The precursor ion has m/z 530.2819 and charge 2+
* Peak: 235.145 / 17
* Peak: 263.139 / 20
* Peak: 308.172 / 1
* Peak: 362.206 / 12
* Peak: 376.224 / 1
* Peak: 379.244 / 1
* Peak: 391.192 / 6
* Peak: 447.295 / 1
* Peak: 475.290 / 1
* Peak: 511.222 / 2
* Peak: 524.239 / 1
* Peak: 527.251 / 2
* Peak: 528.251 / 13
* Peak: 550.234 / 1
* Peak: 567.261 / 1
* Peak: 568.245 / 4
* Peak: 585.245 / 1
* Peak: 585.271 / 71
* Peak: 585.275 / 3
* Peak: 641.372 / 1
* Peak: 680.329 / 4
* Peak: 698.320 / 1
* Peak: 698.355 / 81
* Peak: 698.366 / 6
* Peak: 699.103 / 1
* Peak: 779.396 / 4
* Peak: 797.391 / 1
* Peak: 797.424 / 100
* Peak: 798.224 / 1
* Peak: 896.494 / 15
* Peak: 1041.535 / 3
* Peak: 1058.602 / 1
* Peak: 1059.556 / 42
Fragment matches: 797.42 y7 | 698.36 y6 | 1059.56 precursor | 263.14 b2 | 235.15 a2 | 896.49 y8 | 528.25 y4 | 362.21 b3 | 391.19 y3 | 568.25 y5-NH3 | 585.28 y5 | 511.22 y4-NH3 | 567.26 y5-H2O | 475.29 b4 | 447.30 a4 | 308.17 int. LGH
Rank 1: YVVLGHSER
Certainty: 0.99
Runners-up: -
PTMs: none | Backbone bonds with an ion: 6 of 8 | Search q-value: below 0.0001 | Protein match: Triosephosphate isomerase (tpiA, B2UP29) | Precursor neutral mass: 1058.549 Da

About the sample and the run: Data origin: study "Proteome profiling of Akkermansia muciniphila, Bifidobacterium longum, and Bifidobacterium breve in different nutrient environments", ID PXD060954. Organism of origin: Akkermansia muciniphila ATCC BAA-835. Sample conditions: strain: ATCC BAA-835; treatment: monoculture; medium: BHI base medium; material: cell pellet; time: 24 h. Protein digestion was performed with trypsin. The instrument was timsTOF Pro.